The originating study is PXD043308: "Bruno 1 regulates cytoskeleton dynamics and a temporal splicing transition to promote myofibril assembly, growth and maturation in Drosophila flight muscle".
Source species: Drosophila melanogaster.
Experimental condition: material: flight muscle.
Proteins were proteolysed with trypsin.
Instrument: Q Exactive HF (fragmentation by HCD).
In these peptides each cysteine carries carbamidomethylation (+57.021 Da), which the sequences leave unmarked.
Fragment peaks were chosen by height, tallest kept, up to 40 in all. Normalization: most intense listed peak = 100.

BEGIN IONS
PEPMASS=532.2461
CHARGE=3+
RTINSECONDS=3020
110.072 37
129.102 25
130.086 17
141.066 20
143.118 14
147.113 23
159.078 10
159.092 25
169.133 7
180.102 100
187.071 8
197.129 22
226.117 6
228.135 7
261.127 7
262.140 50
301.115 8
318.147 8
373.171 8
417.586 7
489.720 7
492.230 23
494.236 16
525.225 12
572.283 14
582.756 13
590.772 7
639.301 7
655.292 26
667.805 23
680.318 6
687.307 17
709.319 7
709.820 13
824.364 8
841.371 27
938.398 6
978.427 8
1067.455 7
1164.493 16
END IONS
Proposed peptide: LM[+15.9949]GLGEHWYTEDK
Confidence: 0.99
Next best: none
Modified residues: oxidation on M2 | Chemical formula: C71H103N17O23S | Precursor mass error: +2.0 ppm | Bond coverage: 9 of 12 | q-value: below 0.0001 | Protein's organism: Drosophila melanogaster | Precursor neutral mass: 1593.716 Da
Identified fragments:
ion	m/z
y1	147.113
y2	262.140
y4	492.230
y5	655.292
y6	841.371
y7	978.427
y7++	489.720
y9	1164.493
y9++	582.756
y10++	639.301
y11++	667.805
b2	261.127
b3	318.147
y1-H2O	129.102
y1-NH3	130.086
y3-H2O	373.171
b2-CH4SO	197.129
int GE-CO	159.078
int GE	187.071
int GLG	228.135
imm(H)	110.072
imm(W)	159.092